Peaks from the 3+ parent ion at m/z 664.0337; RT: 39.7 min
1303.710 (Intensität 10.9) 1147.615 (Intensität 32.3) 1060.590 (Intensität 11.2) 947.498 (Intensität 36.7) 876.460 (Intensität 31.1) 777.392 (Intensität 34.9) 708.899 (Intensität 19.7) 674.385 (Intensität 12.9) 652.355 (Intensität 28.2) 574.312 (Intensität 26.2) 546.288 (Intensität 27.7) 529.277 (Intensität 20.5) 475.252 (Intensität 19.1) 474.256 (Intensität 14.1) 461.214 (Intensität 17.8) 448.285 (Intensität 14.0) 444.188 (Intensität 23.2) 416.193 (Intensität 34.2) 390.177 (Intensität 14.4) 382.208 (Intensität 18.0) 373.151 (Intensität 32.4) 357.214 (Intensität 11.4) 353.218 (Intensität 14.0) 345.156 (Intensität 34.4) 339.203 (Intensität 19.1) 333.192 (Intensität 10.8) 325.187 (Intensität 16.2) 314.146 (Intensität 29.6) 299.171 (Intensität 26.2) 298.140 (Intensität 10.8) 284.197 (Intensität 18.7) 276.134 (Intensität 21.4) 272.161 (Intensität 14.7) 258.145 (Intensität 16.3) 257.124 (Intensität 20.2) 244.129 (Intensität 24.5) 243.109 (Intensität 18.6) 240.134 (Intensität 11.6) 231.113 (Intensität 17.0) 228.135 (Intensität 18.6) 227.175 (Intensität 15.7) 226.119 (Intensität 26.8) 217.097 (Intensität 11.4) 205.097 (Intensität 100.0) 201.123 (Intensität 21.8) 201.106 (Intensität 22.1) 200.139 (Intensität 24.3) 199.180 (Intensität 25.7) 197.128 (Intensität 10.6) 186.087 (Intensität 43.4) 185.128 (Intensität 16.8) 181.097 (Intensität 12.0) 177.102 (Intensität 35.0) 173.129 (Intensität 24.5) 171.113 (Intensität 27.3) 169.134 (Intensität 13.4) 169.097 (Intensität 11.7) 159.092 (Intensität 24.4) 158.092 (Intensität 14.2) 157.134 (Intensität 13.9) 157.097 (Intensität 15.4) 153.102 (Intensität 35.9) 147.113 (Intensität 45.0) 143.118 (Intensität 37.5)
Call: FGANAILGVSLAVCKAGAAEK
P(correct): 99%
Elemental formula: C88H148N24O26S
Calculated mass: 1989.0717 Da
Precursor error: +3.8 ppm
Backbone bonds with an ion: 15 of 20
Order not shown by the fragments: F1-G2, G8-V9, G17-E20
Peak identities: 147.113 y1, 475.252 y5, 546.288 y6, 674.385 y7, 777.392 y8, 876.460 y9, 947.498 y10, 474.256 y10++, 1060.590 y11, 1147.615 y12, 574.312 y12++, 1303.710 y14, 652.355 y14++, 708.899 y15++, 205.097 b2, 276.134 b3, 390.177 b4, 461.214 b5, 258.145 y2-H2O, 201.106 y4-NH3++, 373.151 b4-NH3, 444.188 b5-NH3, 177.102 a2, 143.118 internal LG-CO, 157.097 internal GV, 157.134 internal AI-CO, 158.092 internal AN-CO, 171.113 internal LG, 173.129 internal SL-CO, 185.128 internal AI, 186.087 internal AN, 199.180 internal IL-CO, 200.139 internal KA, 201.123 internal SL, 226.119 internal GVS-H2O, 227.175 internal IL, 243.109 internal GAN, 244.129 internal GVS, 257.124 internal ANA, 272.161 internal SLA, 284.197 internal ILG, 299.171 internal NAI, 314.146 internal GANA, 357.214 internal LGVS

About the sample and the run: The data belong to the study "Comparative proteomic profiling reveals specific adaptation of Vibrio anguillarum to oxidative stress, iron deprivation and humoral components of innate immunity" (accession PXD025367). Sample conditions: organism: Vibrio anguillarum. Proteins were cut into peptides with trypsin. Instrument: Q Exactive, HCD.